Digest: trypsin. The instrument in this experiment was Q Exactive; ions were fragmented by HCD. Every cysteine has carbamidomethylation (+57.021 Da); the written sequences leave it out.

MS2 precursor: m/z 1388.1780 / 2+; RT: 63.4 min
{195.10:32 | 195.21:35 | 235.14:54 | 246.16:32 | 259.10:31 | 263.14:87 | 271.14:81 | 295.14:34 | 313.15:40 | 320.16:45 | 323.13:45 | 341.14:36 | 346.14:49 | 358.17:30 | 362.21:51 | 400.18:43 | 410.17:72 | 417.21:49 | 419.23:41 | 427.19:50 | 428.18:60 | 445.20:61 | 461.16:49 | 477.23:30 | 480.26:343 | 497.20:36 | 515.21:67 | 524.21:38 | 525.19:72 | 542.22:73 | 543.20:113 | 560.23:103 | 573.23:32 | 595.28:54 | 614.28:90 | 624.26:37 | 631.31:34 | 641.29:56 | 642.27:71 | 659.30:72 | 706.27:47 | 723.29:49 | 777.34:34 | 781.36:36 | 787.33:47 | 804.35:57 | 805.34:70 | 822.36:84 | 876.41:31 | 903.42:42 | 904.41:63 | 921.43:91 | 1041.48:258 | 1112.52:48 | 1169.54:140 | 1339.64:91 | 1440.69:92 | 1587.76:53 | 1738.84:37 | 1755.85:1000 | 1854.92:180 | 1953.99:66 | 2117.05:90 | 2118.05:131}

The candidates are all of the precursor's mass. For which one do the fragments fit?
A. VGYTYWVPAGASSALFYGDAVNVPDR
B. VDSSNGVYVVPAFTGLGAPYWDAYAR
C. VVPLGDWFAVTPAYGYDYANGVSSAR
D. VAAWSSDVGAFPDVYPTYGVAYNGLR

Chosen: B (VDSSNGVYVVPAFTGLGAPYWDAYAR). Count the b and y ions that match: 3 for A, 18 for B, 1 for C and 1 for D.

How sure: high
Peak labels: 246.16: y(2), 480.26: y(4), 595.28: y(5), 781.36: y(6), 1041.48: y(8), 1112.52: y(9), 1169.54: y(10), 1339.64: y(12), 1440.69: y(13), 1587.76: y(14), 1755.85: y(16), 1854.92: y(17), 1953.99: y(18), 2117.05: y(19), 560.23: b(6), 659.30: b(7), 822.36: b(8), 921.43: b(9), 1738.84: y(16)-17, 542.22: b(6)-18, 543.20: b(6)-17, 641.29: b(7)-18, 642.27: b(7)-17, 804.35: b(8)-18, 805.34: b(8)-17, 903.42: b(9)-18, 904.41: b(9)-17, 631.31: a(7), 235.14: internal VY-28, 259.10: internal SNG, 263.14: internal VY, 271.14: internal NGV, 320.16: internal GVY, 346.14: internal SSNG, 358.17: internal SNGV, 362.21: internal VYV, 417.21: internal PAFT, 419.23: internal GVYV, 2118.05: y(19)+i